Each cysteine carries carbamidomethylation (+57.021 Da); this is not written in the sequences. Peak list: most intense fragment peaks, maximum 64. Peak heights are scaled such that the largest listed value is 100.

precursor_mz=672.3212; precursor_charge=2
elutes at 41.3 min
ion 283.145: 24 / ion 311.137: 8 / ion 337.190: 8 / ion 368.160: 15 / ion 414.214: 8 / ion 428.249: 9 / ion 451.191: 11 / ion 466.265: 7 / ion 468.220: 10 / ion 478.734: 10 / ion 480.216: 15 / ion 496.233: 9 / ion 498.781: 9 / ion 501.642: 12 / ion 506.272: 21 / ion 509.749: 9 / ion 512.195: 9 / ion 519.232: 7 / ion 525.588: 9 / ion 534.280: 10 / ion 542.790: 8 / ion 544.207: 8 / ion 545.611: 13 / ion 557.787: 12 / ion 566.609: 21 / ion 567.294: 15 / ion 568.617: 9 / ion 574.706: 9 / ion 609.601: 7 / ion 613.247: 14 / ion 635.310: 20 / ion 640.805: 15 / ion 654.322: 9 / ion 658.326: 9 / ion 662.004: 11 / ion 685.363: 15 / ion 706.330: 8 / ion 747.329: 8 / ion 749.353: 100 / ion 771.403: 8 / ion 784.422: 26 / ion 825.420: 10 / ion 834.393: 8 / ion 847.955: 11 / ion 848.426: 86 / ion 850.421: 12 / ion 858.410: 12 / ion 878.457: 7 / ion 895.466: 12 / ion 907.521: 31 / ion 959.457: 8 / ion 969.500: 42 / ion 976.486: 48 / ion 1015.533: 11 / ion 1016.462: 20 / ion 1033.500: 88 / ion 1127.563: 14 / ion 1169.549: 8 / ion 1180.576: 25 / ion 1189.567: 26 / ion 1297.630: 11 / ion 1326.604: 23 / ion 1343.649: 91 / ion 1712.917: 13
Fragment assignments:
749.353 → y6
1033.500 → y9
848.426 → y7
976.486 → y8
969.500 → y9-CH4SO
784.422 → y7-CH4SO
1180.576 → y10
283.145 → a2
506.272 → y4
635.310 → y5
1016.462 → y9-NH3
685.363 → y6-CH4SO
368.160 → b3
959.457 → y8-NH3
1169.549 → b10
311.137 → b2
Call: YFGQVNEIM[+15.9949]AR [0.99]
Modifications: oxidation on M9
Chemical formula: C59H90N16O18S
Explained intensity: 47%
Backbone bonds with an ion: 8 of 10
Observed mass: 1342.628 Da

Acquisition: Enzyme used for proteolysis: trypsin. The instrument was timsTOF Pro.